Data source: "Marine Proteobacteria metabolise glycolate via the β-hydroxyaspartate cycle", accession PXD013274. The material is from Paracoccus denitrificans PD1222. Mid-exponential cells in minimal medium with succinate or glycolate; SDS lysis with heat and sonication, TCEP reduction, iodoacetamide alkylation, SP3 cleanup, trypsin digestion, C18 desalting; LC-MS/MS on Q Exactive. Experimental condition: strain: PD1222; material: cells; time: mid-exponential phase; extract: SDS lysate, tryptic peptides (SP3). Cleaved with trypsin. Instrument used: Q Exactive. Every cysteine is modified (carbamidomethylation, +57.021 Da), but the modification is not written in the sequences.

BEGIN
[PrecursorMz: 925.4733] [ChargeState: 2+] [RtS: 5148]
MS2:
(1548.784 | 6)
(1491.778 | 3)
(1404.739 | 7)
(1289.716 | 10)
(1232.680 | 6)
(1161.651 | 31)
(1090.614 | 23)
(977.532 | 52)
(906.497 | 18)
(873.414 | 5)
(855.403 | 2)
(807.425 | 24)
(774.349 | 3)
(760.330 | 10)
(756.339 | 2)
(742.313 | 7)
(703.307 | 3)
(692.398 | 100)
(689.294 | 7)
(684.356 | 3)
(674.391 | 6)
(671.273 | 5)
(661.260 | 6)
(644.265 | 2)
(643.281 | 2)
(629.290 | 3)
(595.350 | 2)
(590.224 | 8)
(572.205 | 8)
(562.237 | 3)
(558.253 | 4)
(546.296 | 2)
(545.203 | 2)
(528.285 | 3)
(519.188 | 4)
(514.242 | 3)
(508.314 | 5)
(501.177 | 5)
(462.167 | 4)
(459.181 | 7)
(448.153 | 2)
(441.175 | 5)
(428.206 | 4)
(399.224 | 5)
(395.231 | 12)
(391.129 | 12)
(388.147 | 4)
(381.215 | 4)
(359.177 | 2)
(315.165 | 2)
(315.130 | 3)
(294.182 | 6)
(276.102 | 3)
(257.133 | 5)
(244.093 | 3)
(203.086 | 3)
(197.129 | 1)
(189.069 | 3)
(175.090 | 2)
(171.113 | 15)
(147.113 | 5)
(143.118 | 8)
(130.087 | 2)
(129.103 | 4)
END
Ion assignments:
mz,ion
129.103,y1-H2O
130.087,y1-NH3
143.118,a2
147.113,y1
171.113,b2
175.090,int AM-CO
189.069,int MG
203.086,int AM
244.093,int DGA
276.102,int MGS
294.182,y2
315.130,int DGAA
359.177,b4
391.129,int MGSD
395.231,y3
399.224,int IAVD
508.314,y4
546.296,int PSLTF
595.350,y5
674.391,y6-H2O
689.294,b8
692.398,y6
742.313,b9-H2O
760.330,b9
807.425,y7
855.403,b10-H2O
873.414,b10
906.497,y8
977.532,y9
1090.614,y10
1161.651,y11
1232.680,y12
1289.716,y13
1404.739,y14
1491.778,y15
1548.784,y16
Suggested sequence: VAMGSDGAAIAVDPSLTFK
Estimated confidence: confident
Calculated monoisotopic mass: 1848.9292 Da | Precursor error: +1.6 ppm | Intensity explained: 80% | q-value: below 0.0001 | Protein's organism: Paracoccus denitrificans | Neutral mass: 1848.932 Da | Residues the ladder does not order: V1-A2